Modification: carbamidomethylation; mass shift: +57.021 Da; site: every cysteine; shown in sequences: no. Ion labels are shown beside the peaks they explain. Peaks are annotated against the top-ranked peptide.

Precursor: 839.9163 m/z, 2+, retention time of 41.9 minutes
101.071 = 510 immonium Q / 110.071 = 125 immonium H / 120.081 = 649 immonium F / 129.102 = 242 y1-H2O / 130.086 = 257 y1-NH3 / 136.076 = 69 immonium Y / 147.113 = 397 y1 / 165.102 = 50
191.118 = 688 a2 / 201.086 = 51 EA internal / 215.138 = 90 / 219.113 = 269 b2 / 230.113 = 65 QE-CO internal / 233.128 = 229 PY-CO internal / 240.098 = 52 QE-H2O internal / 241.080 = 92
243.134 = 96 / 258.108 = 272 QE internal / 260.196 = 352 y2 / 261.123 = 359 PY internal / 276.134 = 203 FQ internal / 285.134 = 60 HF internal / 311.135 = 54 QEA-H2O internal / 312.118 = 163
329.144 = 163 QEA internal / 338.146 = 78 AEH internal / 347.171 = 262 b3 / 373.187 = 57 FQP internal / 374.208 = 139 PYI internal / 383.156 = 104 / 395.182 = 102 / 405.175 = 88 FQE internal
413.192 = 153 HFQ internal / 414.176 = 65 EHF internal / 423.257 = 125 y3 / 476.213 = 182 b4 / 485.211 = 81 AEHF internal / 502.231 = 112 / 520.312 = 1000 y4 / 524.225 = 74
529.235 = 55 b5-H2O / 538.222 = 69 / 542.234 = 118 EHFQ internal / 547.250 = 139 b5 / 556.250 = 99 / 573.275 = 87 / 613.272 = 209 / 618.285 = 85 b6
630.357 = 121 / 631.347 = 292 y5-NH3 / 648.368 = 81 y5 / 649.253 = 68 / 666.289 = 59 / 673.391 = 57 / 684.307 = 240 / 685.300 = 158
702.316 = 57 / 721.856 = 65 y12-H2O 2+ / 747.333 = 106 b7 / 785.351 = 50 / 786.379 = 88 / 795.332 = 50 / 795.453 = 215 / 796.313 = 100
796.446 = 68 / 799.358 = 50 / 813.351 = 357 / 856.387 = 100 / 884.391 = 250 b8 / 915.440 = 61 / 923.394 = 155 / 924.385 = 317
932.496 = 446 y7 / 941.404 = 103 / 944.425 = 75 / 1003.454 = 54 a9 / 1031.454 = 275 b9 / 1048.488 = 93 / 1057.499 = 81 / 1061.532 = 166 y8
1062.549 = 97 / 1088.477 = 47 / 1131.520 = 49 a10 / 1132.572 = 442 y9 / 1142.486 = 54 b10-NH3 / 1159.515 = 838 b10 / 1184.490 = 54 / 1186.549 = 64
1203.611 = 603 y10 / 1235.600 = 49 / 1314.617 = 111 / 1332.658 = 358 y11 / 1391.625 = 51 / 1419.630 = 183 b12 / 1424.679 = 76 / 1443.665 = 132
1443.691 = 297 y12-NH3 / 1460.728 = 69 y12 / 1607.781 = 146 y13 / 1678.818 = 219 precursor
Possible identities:
1. AFQEAAEHFQPYIK: 99%
Mods: none; Formula: C79H111N19O22; Monoisotopic mass: 1677.8151 Da; Precursor error: +1.8 ppm; Matched intensity: 73%; Bond coverage: 13 of 13; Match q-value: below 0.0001; Source protein: Calsequestrin-2 (Casq2, O09161); Position in protein: 181-194; Taxon: Mus musculus; Measured neutral mass: 1677.818 Da; Stretches of unproven order: none

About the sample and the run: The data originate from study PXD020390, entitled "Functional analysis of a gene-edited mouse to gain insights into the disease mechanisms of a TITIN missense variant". The sample under study is from Mus musculus. Conditions of this sample: material: heart. Protease for the digest: trypsin. Source instrument: Q Exactive.